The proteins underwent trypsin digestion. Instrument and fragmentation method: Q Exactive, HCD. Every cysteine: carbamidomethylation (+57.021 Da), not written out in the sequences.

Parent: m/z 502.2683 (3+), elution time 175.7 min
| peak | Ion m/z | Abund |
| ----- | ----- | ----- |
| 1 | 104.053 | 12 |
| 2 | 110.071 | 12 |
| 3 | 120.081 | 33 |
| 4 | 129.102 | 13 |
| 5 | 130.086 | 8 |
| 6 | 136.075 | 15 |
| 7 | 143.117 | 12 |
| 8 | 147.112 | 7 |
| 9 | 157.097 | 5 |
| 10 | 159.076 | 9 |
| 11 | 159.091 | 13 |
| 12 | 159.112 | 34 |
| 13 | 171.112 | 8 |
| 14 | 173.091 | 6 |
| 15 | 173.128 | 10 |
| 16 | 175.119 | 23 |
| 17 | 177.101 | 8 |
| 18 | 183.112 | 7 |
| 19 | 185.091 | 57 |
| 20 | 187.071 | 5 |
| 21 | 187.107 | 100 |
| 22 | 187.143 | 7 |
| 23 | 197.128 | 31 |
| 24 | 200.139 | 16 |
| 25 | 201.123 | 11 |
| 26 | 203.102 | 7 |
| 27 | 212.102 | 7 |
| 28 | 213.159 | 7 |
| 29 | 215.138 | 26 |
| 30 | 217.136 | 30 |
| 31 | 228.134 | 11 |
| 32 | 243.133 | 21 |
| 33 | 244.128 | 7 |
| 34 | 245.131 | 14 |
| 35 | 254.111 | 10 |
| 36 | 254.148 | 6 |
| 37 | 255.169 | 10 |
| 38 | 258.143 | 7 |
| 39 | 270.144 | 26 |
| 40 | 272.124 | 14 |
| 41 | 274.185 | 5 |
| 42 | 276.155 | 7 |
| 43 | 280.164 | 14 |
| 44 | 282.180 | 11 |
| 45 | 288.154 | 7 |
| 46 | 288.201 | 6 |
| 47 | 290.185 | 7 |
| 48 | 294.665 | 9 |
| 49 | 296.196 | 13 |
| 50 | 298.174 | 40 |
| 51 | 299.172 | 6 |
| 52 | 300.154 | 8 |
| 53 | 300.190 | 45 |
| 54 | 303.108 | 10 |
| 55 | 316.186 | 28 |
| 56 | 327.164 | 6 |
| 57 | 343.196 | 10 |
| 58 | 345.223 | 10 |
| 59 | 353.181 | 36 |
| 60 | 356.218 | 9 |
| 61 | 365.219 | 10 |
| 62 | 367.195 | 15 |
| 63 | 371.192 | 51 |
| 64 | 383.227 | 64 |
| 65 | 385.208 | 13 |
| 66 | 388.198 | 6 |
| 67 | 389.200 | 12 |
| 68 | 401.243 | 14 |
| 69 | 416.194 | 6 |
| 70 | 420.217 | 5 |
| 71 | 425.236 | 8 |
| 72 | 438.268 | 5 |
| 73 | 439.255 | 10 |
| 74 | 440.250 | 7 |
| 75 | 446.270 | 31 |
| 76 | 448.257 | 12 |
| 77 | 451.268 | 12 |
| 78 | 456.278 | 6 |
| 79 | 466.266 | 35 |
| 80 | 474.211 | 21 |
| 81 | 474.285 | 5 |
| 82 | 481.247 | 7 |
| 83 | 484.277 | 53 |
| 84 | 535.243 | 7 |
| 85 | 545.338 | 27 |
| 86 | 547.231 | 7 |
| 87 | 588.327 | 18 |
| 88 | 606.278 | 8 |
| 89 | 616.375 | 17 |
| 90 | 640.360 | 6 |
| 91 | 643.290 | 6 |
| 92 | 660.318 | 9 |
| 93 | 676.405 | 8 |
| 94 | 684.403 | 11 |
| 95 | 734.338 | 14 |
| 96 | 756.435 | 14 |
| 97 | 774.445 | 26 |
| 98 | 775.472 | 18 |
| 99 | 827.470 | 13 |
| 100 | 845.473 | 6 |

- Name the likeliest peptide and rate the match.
  MLMGNLAGTAVTAVR
How sure: 99%
Competing matches: none

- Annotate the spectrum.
  y4 446.270, a2 217.136, y5 545.338, y8 774.445, y1 175.119, y6 616.375, b2 245.131, y8-H2O 756.435, y9-H2O 827.470, immonium M 104.053, y3 345.223, b6 660.318, b5 547.231, y9 845.473, b6-NH3 643.290, y2 274.185

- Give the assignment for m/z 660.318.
  m/z 660.318: b6, the first 6 residues (MLMGNL), charge 1+.